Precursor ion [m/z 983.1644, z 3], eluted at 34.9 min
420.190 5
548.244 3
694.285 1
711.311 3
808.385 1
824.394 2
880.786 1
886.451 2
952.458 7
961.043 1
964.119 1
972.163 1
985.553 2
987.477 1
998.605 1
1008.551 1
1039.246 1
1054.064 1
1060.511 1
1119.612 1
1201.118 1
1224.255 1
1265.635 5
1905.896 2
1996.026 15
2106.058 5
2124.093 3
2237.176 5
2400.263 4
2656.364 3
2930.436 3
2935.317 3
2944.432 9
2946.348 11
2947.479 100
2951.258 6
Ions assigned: b3 420.19, b4 548.24, b5-NH3 694.29, b5 711.31, b6 824.39, b7 952.46, y17 1996.03, y18-H2O 2106.06, y18 2124.09, y19 2237.18, y20 2400.26, y22 2656.36, parent 2947.48
Candidate peptides:
#1 YQQQYLQPLPLTHYELVTDTFGHR, probability 0.90
Mods: none
Elemental formula: C136H199N35O39
Share of listed intensity explained: 73%
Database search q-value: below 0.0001
Source protein: RNA-binding protein 15 (Rbm15, Q0VBL3)
Location: 532-555
Neutral mass: 2946.471 Da
Residues whose order the peaks leave open: Y1-Q2, P8-R24

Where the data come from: The sample was prepared from Mus musculus. Proteins interacting with YBX1 were immunoprecipitated from total lysate of mouse bone marrow myeloma cells using a YBX1 antibody and identified by mass spectrometry. The sample: material: bone marrow myeloma cells; treatment: immunoprecipitation with anti-YBX1 antibody; extract: YBX1 immunoprecipitate, in-gel trypsin digest. Enzymatic digestion was performed using trypsin. Mass spectrometer: Q Exactive HF. Fragmentation method: CID.